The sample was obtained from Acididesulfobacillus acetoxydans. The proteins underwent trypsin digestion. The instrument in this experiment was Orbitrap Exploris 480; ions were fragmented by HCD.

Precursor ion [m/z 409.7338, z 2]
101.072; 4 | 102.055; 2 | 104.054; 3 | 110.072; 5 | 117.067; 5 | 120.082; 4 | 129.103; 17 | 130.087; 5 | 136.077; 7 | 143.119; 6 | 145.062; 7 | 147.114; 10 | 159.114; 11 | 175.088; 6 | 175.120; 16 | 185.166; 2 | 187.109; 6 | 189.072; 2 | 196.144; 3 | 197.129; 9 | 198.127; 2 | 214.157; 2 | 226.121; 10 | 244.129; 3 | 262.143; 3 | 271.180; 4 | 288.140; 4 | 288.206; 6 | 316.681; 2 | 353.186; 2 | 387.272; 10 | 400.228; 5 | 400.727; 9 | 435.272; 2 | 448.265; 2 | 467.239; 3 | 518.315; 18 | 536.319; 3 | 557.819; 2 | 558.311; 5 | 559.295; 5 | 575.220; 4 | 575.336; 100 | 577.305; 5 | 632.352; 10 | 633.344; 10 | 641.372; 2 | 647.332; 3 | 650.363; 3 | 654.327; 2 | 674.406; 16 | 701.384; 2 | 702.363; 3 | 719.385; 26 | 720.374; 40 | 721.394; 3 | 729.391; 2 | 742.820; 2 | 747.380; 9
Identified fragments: 175.120 y1, 288.206 y2, 387.272 y3, 518.315 y4, 575.336 y5, 674.406 y6, 145.062 b2, 244.129 b3, 271.180 y2-NH3, 558.311 y5-NH3, 226.121 b3-H2O, 117.067 a2, 400.727 parent-H2O++, 159.114 internal SV-CO, 187.109 internal SV, 189.072 internal GM, 288.140 internal VGM, 104.054 imm M
Assignment: GSVGMVIR
P(correct): 99%
PTMs: none | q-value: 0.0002 | Protein match: Twitching mobility protein (DEACI_1537, A0A8S0WP09) | Position in protein: 91-98 | Residues whose order the peaks leave open: G1-S2